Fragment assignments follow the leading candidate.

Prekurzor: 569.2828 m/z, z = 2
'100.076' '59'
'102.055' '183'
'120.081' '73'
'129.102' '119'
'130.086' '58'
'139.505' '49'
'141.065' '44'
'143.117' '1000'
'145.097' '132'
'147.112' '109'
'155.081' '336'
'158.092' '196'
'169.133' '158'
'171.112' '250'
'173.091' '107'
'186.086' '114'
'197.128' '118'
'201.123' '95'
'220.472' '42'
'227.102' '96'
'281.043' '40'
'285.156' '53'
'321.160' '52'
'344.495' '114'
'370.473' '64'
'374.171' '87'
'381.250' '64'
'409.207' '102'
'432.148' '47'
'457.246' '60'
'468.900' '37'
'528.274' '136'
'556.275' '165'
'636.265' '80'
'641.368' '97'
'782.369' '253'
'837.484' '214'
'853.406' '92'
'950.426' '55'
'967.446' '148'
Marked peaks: 147.11: y1, 409.21: y3, 556.28: y4, 782.37: y6, 853.41: y7, 967.45: y8, 171.11: b2, 285.16: b3, 129.10: y1-H2O, 130.09: y1-NH3, 950.43: y8-NH3, 143.12: a2, 158.09: NA-CO internal, 186.09: NA internal, 227.10: PE internal, 374.17: PEF internal, 636.27: PEFFD internal, 102.06: imm. E, 120.08: imm. F
Candidate sequences: {"GINAPEFFDK": 0.99}
Mods: none | Theoretical neutral mass: 1136.5502 Da | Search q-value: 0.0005 | From protein: Glycerol-3-phosphate acyltransferase (plsB, P58130) | Protein positions: 744-753 | Observed mass: 1136.551 Da | Cleavage: one end was not made by the enzyme

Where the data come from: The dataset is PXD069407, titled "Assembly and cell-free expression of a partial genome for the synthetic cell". Recorded for this sample: material: cell-free expression reaction (PURE system); time: 16 h at 37 °C; extract: tryptic digest. Proteolytic enzyme: trypsin. What were the spectra measured on? Q Exactive.